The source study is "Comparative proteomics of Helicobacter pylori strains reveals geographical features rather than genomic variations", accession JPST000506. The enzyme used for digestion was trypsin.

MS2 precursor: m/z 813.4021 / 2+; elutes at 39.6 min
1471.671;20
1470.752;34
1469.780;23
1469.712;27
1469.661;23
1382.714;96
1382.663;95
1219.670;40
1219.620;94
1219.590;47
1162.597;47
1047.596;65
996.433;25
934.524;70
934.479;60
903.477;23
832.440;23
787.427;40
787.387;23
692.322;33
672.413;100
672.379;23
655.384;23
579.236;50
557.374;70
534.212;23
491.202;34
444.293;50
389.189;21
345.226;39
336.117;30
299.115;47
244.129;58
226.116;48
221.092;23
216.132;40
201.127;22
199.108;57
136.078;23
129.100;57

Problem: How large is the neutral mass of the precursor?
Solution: That works out to 1624.790 Da: (m/z − 1.00728) × 2.

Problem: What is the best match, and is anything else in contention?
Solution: [Carbamidomethyl]-VSYGDLFDDIVLGR
Confidence in the match: 0.90

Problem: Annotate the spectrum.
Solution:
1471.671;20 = unknown
1470.752;34 = unknown
1469.780;23 = unknown
1469.712;27 = y13
1469.661;23 = unknown
1382.714;96 = y12
1382.663;95 = unknown
1219.670;40 = unknown
1219.620;94 = y11
1219.590;47 = unknown
1162.597;47 = y10
1047.596;65 = y9
996.433;25 = unknown
934.524;70 = unknown
934.479;60 = unknown
903.477;23 = unknown
832.440;23 = unknown
787.427;40 = y7
787.387;23 = unknown
692.322;33 = b6
672.413;100 = y6
672.379;23 = unknown
655.384;23 = y6-NH3
579.236;50 = b5
557.374;70 = y5
534.212;23 = unknown
491.202;34 = unknown
444.293;50 = y4
389.189;21 = b3-H2O
345.226;39 = y3
336.117;30 = int. YGD
299.115;47 = unknown
244.129;58 = b2
226.116;48 = b2-H2O
221.092;23 = int. YG
216.132;40 = a2
201.127;22 = unknown
199.108;57 = unknown
136.078;23 = imm(Y)
129.100;57 = unknown

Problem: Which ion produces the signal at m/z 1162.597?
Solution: m/z 1162.597 is identified as y10, representing the last 10 residues (DLFDDIVLGR), charge 1+.